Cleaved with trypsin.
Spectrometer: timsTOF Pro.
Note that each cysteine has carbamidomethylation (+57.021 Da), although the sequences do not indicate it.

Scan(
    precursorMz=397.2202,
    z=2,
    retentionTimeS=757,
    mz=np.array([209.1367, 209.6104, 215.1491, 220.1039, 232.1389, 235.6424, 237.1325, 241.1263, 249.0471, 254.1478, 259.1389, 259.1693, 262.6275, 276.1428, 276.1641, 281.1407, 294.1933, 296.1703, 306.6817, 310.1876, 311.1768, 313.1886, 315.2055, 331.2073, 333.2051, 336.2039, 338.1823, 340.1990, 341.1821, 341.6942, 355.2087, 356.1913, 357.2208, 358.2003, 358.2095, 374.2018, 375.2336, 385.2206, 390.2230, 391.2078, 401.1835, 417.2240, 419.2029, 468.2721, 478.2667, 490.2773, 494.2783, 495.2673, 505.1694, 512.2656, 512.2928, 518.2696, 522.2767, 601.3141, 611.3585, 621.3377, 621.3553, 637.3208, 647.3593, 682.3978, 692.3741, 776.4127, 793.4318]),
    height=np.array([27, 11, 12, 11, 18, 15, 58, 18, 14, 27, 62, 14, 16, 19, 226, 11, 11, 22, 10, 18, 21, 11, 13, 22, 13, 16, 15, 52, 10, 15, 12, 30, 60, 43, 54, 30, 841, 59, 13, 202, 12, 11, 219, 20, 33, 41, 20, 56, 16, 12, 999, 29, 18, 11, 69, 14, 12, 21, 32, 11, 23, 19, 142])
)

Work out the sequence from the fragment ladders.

The precursor at m/z 397.2202 with charge 2+ has a neutral mass of 792.426 Da.

y ladder as read from the C-terminus, with water plus a proton (19.018) as the base:
y2 276.1641: +257.1463 = tentatively E + K, or R + T, order unknown
y3 375.2336: +99.0695 = V
y4 512.2928: +137.0592 = H
y5 611.3585: +99.0657 = V
y6 682.3978: +71.0393 = A
Last y -> MH+ (whole peptide): 111.04 = an unassigned stretch

b series, N-terminal residue first, counted from a proton (1.007):
b(n) 419.2029: +418.1956 = an unassigned stretch
b(n) 518.2696: +99.0667 = V
From: last b ion; to: whole peptide (MH+ - H2O); difference: 257.15 = tentatively E + K, or R + T, order unknown

What the steps support is <gap 111.04>AVHV<gap 257.1463>; they leave the rest open.

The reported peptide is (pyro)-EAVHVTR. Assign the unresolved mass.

(pyro)-E accounts for the 111.04 gap (calc. 111.032).
TR accounts for the 257.1463 gap (calc. 257.149).
Whole peptide: calculated 792.424 Da, measured 792.426.

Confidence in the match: 0.85
Fragment annotation:
276.1641 → y2+
375.2336 → y3+
512.2928 → y4+
611.3585 → y5+
682.3978 → y6+
419.2029 → b4+
518.2696 → b5+
259.1389 → y2-NH3+
357.2208 → y3-H2O+
358.2095 → y3-NH3+
494.2783 → y4-H2O+
495.2673 → y4-NH3+
601.3141 → b6-H2O+
254.1478 → a3+
391.2078 → a4+
490.2773 → a5+
793.4318 → parent+
209.1367 → internal-VH-CO
237.1325 → internal-VH
336.2039 → internal-VHV
338.1823 → internal-HVT